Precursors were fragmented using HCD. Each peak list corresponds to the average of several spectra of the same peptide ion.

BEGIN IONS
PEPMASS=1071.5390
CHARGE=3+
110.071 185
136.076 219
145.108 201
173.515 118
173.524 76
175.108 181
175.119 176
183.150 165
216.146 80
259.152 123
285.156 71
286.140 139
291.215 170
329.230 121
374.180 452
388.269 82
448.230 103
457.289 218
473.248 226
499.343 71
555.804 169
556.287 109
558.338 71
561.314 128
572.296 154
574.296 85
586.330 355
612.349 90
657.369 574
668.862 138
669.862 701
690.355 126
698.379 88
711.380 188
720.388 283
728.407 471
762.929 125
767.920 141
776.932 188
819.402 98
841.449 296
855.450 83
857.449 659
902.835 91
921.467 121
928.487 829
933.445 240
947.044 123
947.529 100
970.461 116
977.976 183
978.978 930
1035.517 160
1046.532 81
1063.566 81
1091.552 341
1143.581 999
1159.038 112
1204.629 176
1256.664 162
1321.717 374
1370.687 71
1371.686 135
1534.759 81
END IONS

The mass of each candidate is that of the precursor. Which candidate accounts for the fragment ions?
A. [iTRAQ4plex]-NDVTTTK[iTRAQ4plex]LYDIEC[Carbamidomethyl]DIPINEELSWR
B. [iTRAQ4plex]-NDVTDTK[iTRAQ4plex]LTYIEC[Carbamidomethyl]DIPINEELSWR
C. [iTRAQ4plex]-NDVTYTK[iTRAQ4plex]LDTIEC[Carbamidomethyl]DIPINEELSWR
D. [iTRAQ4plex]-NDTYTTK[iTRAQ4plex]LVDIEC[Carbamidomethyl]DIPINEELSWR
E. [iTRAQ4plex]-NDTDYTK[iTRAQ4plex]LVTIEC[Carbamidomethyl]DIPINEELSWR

C fits best.

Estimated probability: 99%
Peak assignments: 175.12 -> y1, 448.23 -> y3, 561.31 -> y4, 690.36 -> y5, 819.40 -> y6, 933.45 -> y7, 1046.53 -> y8, 1143.58 -> y9, 572.30 -> y9²⁺, 1256.66 -> y10, 1371.69 -> y11, 1370.69 -> y21²⁺, 259.15 -> b1, 374.18 -> b2, 473.25 -> b3, 574.30 -> b4, 555.80 -> b7²⁺, 612.35 -> b8²⁺, 669.86 -> b9²⁺, 720.39 -> b10²⁺, 776.93 -> b11²⁺, 841.45 -> b12²⁺, 921.47 -> b13²⁺, 978.98 -> b14²⁺, 1035.52 -> b15²⁺, 556.29 -> b4-H2O, 711.38 -> b10-H2O²⁺, 767.92 -> b11-H2O²⁺, 970.46 -> b14-NH3²⁺, 136.08 -> imm. Y, 145.11 -> intact tag